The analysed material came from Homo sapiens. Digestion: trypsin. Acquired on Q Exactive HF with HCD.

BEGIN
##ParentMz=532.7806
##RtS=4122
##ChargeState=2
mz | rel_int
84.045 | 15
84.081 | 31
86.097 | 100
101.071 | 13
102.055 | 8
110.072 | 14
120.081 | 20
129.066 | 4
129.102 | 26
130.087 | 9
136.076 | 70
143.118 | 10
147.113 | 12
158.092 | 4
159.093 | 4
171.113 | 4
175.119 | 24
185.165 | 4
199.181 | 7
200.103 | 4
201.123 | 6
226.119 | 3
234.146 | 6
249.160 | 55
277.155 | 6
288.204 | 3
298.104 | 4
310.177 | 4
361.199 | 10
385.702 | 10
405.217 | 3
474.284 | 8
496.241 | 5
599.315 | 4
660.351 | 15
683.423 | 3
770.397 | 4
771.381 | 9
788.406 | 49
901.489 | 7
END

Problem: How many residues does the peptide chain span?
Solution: 7 amino acid residues.

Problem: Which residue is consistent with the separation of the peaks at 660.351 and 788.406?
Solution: A difference of 128.055 is observed; it matches glutamine (Q), residue mass 128.059.

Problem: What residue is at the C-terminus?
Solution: Arginine (R)

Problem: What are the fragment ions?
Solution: y1 +R 175.119, y2 +W 361.199, y3 +L 474.284, y4 +E(cam) 660.351, y5 +Q 788.406, y6 +I 901.489, b2 +YI 277.155, b3 +Q 405.217, y1-NH3 158.092, y5-H2O 770.397, y5-NH3 771.381, y5-H2O++ 385.702, a2 249.160, imm Q-NH3 84.045, imm L/I 86.097, imm Q 101.071, imm Y 136.076, imm W 159.093

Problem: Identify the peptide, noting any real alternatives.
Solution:
1. YIQE(cam)LWR - high

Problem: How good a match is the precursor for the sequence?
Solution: Error +1.5 ppm vs. calculated m/z 532.7798.